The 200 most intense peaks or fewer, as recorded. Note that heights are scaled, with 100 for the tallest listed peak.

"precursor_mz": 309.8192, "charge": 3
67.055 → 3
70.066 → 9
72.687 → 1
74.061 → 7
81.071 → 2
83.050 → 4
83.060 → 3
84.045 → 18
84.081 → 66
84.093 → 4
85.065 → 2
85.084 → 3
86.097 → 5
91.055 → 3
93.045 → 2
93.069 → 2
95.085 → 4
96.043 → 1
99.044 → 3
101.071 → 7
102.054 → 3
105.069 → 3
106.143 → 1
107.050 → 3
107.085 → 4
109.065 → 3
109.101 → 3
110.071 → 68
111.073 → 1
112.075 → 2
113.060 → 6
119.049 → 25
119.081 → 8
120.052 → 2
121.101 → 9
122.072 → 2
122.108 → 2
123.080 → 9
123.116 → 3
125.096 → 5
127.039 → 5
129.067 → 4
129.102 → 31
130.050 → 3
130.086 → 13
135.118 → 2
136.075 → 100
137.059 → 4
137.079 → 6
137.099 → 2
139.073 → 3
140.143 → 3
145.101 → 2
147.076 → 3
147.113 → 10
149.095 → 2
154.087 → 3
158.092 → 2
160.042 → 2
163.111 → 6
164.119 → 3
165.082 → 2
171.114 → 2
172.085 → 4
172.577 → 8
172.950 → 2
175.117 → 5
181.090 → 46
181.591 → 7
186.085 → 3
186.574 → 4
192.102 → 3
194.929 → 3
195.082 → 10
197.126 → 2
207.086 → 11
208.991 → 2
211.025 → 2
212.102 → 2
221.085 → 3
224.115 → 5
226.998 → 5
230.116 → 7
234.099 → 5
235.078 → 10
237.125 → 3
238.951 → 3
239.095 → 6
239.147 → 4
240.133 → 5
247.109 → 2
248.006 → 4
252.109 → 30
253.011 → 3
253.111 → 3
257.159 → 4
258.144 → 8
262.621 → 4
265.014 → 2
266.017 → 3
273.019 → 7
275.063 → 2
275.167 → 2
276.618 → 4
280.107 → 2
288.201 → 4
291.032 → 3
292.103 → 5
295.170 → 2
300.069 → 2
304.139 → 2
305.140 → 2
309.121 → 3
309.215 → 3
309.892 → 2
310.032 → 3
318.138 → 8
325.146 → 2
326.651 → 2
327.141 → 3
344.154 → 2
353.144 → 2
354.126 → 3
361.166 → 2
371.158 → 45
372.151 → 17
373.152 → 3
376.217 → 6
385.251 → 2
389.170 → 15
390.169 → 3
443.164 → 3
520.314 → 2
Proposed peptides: {"HNHYTQK": 0.90}
Elemental formula: C40H58N14O12
Error: -0.1 ppm
Bond coverage: 5 of 6
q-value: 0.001
Observed mass: 926.436 Da
Ion assignments: 74.061 y(1)++ | 84.045 immonium Q-NH3 | 84.081 immonium K-NH3 | 85.084 immonium K-NH3 isotope | 101.071 immonium Q | 110.071 immonium H | 111.073 immonium H isotope | 129.102 y(1)-H2O | 130.086 y(1)-NH3 | 136.075 immonium Y | 137.079 immonium Y isotope | 147.113 y(1) | 186.085 b(3)-H2O++ | 186.574 b(3)-NH3++ | 224.115 a(2) | 234.099 b(2)-H2O | 235.078 b(2)-NH3 | 252.109 b(2) | 253.111 b(2) isotope | 257.159 y(2)-H2O | 258.144 y(2)-NH3 | 275.167 y(2) | 276.618 b(4)++ | 304.139 precursor-NH3+++ | 318.138 b(5)-H2O++ | 327.141 b(5)++ | 361.166 a(3) | 371.158 b(3)-H2O | 376.217 y(3) | 389.170 b(3) | 390.169 b(3) isotope

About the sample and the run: Taxon: Mus musculus. Recorded for this sample: material: cerebral cortex; genotype: Cre control; sex: male; time: 3 months of age; extract: anti-14-3-3θ immunoprecipitation. Protease used: trypsin. Spectra were acquired by HCD fragmentation; the instrument was LTQ Orbitrap Velos.